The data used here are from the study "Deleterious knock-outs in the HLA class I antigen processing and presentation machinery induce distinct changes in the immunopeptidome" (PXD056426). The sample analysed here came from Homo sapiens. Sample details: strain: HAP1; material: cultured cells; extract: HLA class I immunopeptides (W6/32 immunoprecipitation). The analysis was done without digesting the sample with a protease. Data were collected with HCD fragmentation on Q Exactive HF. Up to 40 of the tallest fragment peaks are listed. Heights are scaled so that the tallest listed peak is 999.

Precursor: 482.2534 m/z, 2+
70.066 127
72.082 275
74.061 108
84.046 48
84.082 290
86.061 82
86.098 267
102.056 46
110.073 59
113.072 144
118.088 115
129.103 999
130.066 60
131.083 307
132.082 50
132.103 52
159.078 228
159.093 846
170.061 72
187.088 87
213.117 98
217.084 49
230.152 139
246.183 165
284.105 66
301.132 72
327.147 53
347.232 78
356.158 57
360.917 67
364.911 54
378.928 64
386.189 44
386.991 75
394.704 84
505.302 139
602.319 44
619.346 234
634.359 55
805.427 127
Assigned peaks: 118.088 y1 +V | 246.183 y2 +K | 347.232 y3 +T | 505.302 y5 +GT | 619.346 y6 +N | 805.427 y7 +W | 159.078 b2 +GT | 602.319 y6-NH3 | 394.704 y7-NH3²⁺ | 327.147 b3-H2O | 131.083 a2 | 230.152 int(TK) | 301.132 int(WN) | 72.082 Imm-V | 74.061 Imm-T | 84.082 Imm-K-NH3 | 159.093 Imm-W
Best match: GTWNGTTKV
Certainty: 0.99
Precursor mass error: +10.5 ppm
Share of listed intensity explained: 55%
Bonds covered: 6 of 8
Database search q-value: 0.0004
Protein: Tyrosine-protein kinase Yes (YES1, P07947)
Protein positions: 294-302
Organism: Homo sapiens
Neutral mass: 962.492 Da
Residues the ladder does not order: G1-T2, G5-T6